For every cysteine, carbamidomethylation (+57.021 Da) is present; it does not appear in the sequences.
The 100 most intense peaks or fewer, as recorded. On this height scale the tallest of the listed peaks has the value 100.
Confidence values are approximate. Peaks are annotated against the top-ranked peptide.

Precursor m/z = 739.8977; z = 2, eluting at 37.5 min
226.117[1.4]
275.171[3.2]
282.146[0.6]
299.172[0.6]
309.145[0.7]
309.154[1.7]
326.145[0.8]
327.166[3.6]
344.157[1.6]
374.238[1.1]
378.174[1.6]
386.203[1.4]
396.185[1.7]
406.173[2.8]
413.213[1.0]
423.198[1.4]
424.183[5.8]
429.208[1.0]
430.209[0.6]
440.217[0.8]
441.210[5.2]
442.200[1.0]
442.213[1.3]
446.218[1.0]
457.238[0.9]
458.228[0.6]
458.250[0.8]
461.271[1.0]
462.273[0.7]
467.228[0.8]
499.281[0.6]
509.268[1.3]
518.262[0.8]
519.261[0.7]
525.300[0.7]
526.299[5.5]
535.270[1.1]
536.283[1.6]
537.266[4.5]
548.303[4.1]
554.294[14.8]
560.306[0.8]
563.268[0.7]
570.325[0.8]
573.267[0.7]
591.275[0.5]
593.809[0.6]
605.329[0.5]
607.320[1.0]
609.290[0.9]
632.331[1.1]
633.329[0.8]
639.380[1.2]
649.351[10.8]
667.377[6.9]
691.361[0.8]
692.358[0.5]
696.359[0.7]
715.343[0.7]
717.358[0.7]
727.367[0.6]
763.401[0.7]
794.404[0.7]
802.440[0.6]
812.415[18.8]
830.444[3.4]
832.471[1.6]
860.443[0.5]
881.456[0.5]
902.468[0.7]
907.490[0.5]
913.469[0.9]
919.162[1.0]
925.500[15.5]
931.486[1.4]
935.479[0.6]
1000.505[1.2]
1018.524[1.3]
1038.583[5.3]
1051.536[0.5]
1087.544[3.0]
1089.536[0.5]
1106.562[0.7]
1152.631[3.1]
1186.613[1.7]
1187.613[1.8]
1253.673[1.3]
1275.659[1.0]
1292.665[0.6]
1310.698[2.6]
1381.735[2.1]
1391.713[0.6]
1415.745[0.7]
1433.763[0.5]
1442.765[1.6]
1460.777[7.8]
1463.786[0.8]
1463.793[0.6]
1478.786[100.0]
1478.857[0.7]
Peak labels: y9 925.500, y11 +AR 1152.631, y13 +SA 1310.698, y14 +A 1381.735, y14++ 691.361, b4 327.166, y9-H2O 907.490, b4-H2O 309.154, b13-H2O 1187.613, a4 299.172, prec 1478.786
Putative peptide: PASAARASFAAFGVR
How sure: 0.90
Calculated mass: 1477.7790 Da
Protein: Purine nucleoside permease, putative (CC_0187, Q9ABN9)
Protein positions: 2-16

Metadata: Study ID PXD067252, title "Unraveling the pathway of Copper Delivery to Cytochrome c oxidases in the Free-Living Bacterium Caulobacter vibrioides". Sample organism: Caulobacter vibrioides NA1000. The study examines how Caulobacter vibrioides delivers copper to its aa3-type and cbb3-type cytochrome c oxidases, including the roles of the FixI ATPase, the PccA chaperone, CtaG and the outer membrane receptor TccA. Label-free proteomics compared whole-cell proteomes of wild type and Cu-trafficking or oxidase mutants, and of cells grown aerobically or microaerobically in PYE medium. Sample details: strain: NA1000; material: whole cells. Digestion of the proteins employed trypsin. Instrument: timsTOF Pro.